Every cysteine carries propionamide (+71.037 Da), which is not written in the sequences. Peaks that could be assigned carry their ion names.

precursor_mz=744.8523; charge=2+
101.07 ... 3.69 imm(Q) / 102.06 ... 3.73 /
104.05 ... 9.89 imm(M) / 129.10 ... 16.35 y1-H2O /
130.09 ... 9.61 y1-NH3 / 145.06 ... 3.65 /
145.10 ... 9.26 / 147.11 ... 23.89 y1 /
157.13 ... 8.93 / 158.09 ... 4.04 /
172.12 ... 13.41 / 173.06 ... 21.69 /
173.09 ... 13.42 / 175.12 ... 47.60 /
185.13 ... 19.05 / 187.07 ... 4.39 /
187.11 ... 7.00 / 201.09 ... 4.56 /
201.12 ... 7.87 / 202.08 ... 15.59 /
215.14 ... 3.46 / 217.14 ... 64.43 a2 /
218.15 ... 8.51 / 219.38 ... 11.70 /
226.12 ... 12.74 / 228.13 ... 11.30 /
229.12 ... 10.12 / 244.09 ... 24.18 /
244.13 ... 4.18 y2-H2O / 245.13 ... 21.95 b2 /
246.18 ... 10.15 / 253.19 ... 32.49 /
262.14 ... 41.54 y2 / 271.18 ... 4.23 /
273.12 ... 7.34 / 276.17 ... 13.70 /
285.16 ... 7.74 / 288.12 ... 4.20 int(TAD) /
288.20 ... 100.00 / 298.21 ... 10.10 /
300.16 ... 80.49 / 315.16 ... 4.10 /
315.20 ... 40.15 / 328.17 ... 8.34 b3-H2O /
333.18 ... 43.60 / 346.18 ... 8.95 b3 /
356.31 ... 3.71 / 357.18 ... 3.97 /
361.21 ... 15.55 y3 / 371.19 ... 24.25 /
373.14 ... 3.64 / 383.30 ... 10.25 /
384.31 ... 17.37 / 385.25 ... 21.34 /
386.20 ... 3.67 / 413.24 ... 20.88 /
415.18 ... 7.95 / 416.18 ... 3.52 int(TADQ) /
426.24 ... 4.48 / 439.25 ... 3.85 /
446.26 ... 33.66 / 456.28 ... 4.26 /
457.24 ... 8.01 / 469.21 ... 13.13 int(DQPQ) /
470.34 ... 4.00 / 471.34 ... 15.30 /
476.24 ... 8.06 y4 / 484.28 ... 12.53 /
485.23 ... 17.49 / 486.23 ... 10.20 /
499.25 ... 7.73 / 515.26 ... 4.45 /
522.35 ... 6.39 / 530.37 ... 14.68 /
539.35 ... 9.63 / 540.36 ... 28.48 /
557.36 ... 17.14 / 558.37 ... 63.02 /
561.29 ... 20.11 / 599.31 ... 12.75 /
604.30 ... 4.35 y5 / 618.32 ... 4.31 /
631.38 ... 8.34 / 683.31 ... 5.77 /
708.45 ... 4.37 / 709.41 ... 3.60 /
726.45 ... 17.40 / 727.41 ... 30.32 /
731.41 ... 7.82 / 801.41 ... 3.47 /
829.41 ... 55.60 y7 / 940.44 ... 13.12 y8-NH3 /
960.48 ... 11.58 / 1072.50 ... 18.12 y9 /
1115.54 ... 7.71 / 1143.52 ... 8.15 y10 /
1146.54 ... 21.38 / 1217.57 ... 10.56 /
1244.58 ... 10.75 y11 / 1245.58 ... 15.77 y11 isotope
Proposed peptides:
* MLTADQPQQDVDK - very strong
Chemical formula: C61H101N17O24S | Monoisotopic mass: 1487.6926 Da | Error: -1.7 ppm | Intensity explained: 25% | Bond coverage: 9 of 12 | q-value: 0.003 | Precursor neutral mass: 1487.690 Da

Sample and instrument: Peptides were produced with trypsin as the protease. Acquisition was done on Q Exactive.